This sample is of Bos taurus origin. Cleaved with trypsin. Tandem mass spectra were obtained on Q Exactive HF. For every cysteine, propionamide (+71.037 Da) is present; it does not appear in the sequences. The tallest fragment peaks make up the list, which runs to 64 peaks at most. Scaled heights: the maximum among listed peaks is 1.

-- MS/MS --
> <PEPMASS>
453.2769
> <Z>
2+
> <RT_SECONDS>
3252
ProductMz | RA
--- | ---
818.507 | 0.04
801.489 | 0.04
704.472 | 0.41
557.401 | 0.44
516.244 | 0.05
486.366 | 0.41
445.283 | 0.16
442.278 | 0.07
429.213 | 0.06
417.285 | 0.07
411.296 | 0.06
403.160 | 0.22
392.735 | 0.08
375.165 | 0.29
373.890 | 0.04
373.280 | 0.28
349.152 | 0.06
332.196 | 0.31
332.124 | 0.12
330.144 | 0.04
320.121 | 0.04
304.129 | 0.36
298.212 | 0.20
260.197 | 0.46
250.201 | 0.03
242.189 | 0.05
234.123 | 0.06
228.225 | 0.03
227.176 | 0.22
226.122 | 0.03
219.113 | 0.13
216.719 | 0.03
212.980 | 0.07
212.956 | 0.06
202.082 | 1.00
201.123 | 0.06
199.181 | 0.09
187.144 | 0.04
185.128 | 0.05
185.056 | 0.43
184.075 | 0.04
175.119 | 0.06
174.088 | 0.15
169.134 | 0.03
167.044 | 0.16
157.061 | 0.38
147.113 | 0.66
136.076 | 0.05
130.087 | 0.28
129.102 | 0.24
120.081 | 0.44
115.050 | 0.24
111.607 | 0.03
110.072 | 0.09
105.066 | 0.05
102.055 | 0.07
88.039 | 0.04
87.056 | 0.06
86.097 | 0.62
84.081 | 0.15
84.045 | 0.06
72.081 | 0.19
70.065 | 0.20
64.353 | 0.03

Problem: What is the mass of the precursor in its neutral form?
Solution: 904.539 Da, where the mass equals 2 times (m/z − 1.00728).

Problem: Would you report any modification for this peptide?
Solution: No, there is none to report.

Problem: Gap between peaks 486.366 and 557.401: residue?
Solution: The spacing of 71.035 matches alanine (A), whose residue mass is 71.037.

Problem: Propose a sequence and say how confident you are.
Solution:
- SNFALLIK 99%

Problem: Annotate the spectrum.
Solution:
84.081 imm. K-NH3
86.097 imm. L/I
87.056 imm. N
120.081 imm. F
129.102 y1-H2O
130.087 y1-NH3
147.113 y1
174.088 a2
184.075 b2-H2O
185.056 b2-NH3
185.128 int AL
199.181 int LL-CO
202.082 b2
219.113 int FA
227.176 int LL
242.189 y2-H2O
260.197 y2
298.212 int ALL
332.124 b3-NH3
332.196 int FAL
349.152 b3
373.280 y3
403.160 b4-NH3
411.296 int ALLI
445.283 int FALL
486.366 y4
516.244 b5-NH3
557.401 y5
704.472 y6
801.489 y7-NH3
818.507 y7